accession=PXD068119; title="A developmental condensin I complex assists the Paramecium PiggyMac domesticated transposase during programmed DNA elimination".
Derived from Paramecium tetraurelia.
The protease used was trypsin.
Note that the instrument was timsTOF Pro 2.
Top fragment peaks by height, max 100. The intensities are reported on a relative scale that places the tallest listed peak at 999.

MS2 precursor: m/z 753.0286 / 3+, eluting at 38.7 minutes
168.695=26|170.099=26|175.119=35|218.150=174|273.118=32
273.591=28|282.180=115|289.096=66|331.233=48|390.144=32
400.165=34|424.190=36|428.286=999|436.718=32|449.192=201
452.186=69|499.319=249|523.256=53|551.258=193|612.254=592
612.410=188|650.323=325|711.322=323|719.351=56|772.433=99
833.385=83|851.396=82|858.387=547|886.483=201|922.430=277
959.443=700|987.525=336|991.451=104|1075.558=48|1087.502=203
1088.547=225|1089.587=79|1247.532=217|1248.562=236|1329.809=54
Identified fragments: 218.150 = y2, 273.118 = internal SNA, 282.180 = internal LAP, 331.233 = y3, 424.190 = a4, 428.286 = y4, 452.186 = b4, 499.319 = y5, 523.256 = a5, 551.258 = b5, 612.410 = y6, 650.323 = b6, 719.351 = b7-18, 772.433 = y7, 833.385 = b8-18, 851.396 = b8, 886.483 = y8, 922.430 = b9, 987.525 = y9, 991.451 = b10-18
Assignment: ADQHVVSNASC(cam)TTNC(cam)LAPLAK (firm, 99%)
Mods: carbamidomethylation on C11 and carbamidomethylation on C15 | Molecular formula: C92H153N29O33S2 | Precursor error: +0.6 ppm | Matched intensity: 50% | Bonds covered: 13 of 20 | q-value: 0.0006 | Neutral mass: 2256.064 Da | Residues whose order the peaks leave open: A1-H4, S7-N8, S10-T12, A20-K21